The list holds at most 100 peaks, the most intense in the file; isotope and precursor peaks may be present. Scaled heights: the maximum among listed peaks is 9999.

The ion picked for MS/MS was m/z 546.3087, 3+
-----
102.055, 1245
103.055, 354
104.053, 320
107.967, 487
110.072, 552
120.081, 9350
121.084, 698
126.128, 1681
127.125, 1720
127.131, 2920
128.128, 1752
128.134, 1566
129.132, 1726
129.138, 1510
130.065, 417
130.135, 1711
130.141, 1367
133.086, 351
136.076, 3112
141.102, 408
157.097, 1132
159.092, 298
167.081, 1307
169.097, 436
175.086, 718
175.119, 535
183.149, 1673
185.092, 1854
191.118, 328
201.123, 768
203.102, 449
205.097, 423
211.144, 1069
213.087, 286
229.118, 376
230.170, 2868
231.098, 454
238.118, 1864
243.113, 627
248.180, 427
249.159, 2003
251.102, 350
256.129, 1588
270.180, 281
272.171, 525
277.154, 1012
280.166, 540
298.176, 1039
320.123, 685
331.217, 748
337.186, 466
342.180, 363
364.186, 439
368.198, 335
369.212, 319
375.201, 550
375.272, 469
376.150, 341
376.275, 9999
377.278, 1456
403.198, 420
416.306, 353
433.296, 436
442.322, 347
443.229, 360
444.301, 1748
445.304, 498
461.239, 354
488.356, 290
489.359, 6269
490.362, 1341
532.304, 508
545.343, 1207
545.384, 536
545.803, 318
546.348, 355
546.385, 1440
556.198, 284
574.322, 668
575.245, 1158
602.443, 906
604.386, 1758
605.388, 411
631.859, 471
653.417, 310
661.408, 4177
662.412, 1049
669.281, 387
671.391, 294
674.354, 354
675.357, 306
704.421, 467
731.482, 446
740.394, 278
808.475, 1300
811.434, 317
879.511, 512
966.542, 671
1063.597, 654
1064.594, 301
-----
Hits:
1. IYSPIPSAFGDLK[TMT6plex] | 99%
Modified residues: a TMT 6/10/11-plex tag on K13; Molecular formula: C75[13C]4H122N15[15N]O21; Mass error: -2.0 ppm; Intensity explained: 77%; Measured neutral mass: 1635.904 Da; Residues the ladder does not order: I1-Y2
Annotated peaks: [(120.08, "immonium F"), (121.08, "immonium F isotope"), (126.13, "tag reporter"), (127.13, "tag reporter"), (127.13, "tag reporter"), (128.13, "tag reporter"), (128.13, "tag reporter"), (129.13, "tag reporter"), (129.14, "tag reporter"), (130.14, "tag reporter"), (130.14, "tag reporter"), (136.08, "immonium Y"), (157.10, "internal SP-CO"), (167.08, "internal SP-H2O"), (183.15, "internal PI-CO"), (185.09, "internal SP"), (201.12, "internal DL-CO"), (205.10, "internal FG"), (211.14, "internal PI"), (229.12, "internal DL"), (230.17, "intact tag"), (238.12, "internal PSA-H2O"), (249.16, "a2"), (251.10, "internal YS"), (256.13, "internal PSA"), (277.15, "b2"), (280.17, "internal SPI-H2O"), (298.18, "internal SPI"), (320.12, "internal FGD"), (364.19, "b3"), (369.21, "internal IPSA"), (376.28, "y1"), (377.28, "y1 isotope"), (403.20, "internal PSAF"), (443.23, "b4-H2O"), (461.24, "b4"), (489.36, "y2"), (490.36, "y2 isotope"), (532.30, "y8++"), (574.32, "b5"), (575.25, "internal PSAFGD"), (604.39, "y3"), (605.39, "y3 isotope"), (661.41, "y4"), (662.41, "y4 isotope"), (740.39, "b7-H2O"), (808.48, "y5"), (811.43, "b8-H2O"), (879.51, "y6"), (966.54, "y7"), (1063.60, "y8"), (1064.59, "y8 isotope")]

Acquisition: The sample was prepared from Eriocheir sinensis. Sample conditions: material: androgenic gland. Protein cleavage by trypsin. Acquired on Q Exactive HF with HCD.